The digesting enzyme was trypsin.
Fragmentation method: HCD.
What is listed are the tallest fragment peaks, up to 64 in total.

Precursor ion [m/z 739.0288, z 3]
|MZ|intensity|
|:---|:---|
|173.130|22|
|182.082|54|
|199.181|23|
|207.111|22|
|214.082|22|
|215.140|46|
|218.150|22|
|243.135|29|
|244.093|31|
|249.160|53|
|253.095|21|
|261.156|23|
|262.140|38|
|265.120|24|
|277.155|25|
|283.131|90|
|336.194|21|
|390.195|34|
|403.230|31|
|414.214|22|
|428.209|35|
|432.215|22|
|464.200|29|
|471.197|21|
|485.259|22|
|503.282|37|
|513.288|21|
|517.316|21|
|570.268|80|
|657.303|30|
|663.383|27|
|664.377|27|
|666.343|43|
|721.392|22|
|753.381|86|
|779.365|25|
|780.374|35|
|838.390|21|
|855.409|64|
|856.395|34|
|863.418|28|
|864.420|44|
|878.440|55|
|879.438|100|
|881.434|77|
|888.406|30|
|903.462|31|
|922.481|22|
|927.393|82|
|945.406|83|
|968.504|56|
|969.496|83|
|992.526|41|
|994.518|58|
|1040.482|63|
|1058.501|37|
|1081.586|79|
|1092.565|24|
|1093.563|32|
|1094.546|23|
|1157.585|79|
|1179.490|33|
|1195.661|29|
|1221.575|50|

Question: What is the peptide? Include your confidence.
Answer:
1. HDFAVSGSGSIYIQSYLQDK 0.99

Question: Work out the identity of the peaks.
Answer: y2 262.140, y3 390.195, y4 503.282, y5 666.343, y6 753.381, y7 881.434, y8 994.518, y9 1157.585, b2 253.095, b4 471.197, b5 570.268, b6 657.303, b10 945.406, b11 1058.501, b12 1221.575, y4-H2O++ 243.135, y7-H2O 863.418, y7-NH3 864.420, y7-H2O++ 432.215, b10-H2O 927.393, b10-H2O++ 464.200, b11-H2O 1040.482, int. QD 244.093, int. IY-CO 249.160, int. IY 277.155

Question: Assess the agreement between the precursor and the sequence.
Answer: Theory gives m/z 739.0270; the error is then +2.4 ppm.